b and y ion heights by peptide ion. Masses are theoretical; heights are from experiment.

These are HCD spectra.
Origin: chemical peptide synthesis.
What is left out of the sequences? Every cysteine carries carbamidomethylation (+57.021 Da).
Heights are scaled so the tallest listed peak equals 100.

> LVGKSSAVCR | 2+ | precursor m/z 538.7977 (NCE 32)
#1 [175.119,13] y1
#2 [213.160,16] b2
#3 [335.150,4] y2
#4 [404.211,7] y7++
#5 [432.721,70] y8++
#6 [434.218,10] y3
#7 [482.256,42] y9++
#8 [485.308,6] b5
#9 [505.255,13] y4
#10 [592.287,26] y5
#11 [679.319,100] y6
#12 [807.414,4] y7
#13 [864.436,79] y8

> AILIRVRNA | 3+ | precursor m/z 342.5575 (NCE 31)
#1 [185.128,6] b2
#2 [204.098,1] y2
#3 [308.188,3] y5++
#4 [360.199,2] y3
#5 [364.730,12] y6++
#6 [421.272,100] y7++
#7 [459.267,12] y4
#8 [477.814,24] y8++
#9 [615.369,2] y5
#10 [728.453,2] y6

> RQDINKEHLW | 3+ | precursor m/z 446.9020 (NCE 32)
#1 [200.601,1] b3++
#2 [205.097,38] y1
#3 [257.143,1] b4++
#4 [285.167,10] b2
#5 [318.181,13] y2
#6 [356.692,2] y5++
#7 [400.194,91] b3
#8 [413.714,2] y6++
#9 [442.733,6] b7++
#10 [455.240,6] y3
#11 [470.256,3] y7++
#12 [511.262,100] b8++
#13 [513.278,21] b4
#14 [567.804,29] b9++
#15 [584.283,5] y4
#16 [627.321,13] b5
#17 [712.378,8] y5
#18 [755.416,7] b6
#19 [826.421,7] y6
#20 [884.458,7] b7
#21 [1021.517,1] b8

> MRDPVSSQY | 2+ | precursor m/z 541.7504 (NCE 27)
#1 [182.081,42] y1
#2 [250.618,1] b4++
#3 [288.149,6] b2
#4 [300.152,5] b5++
#5 [310.140,12] y2
#6 [343.668,14] b6++
#7 [387.184,5] b7++
#8 [397.172,5] y3
#9 [403.176,13] b3
#10 [451.213,4] b8++
#11 [484.204,4] y4
#12 [500.229,6] b4
#13 [599.297,100] b5
#14 [680.325,2] y6
#15 [686.329,57] b6
#16 [773.361,40] b7
#17 [795.352,1] y7
#18 [901.420,61] b8
#19 [951.453,1] y8

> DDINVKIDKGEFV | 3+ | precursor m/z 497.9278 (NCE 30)
#1 [118.086,46] y1
#2 [231.061,55] b2
#3 [265.155,27] y2
#4 [344.145,8] b3
#5 [458.188,9] b4
#6 [468.263,63] y8++
#7 [517.798,23] y9++
#8 [574.819,99] y10++
#9 [631.361,100] y11++
#10 [688.875,27] y12++
#11 [694.341,24] y6
#12 [807.425,47] y7
#13 [935.520,31] y8

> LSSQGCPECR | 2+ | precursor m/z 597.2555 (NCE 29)
#1 [175.119,5] y1
#2 [201.123,20] b2
#3 [335.150,15] y2
#4 [361.141,3] y5++
#5 [416.214,3] b4
#6 [453.681,8] y7++
#7 [464.192,3] y3
#8 [473.235,3] b5
#9 [497.197,15] y8++
#10 [540.714,6] y9++
#11 [561.245,96] y4
#12 [633.266,1] b6
#13 [721.276,30] y5
#14 [778.297,100] y6
#15 [906.356,16] y7
#16 [993.388,32] y8
#17 [1080.420,19] y9

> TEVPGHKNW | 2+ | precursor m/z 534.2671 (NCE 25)
#1 [205.097,5] y1
#2 [231.098,78] b2
#3 [319.140,3] y2
#4 [330.166,26] b3
#5 [369.688,21] y6++
#6 [419.222,27] y7++
#7 [432.222,3] b8++
#8 [447.235,3] y3
#9 [483.743,2] y8++
#10 [484.240,1] b5
#11 [584.294,3] y4
#12 [621.299,3] b6
#13 [641.315,4] y5
#14 [738.368,100] y6
#15 [749.394,3] b7
#16 [837.437,14] y7
#17 [863.437,3] b8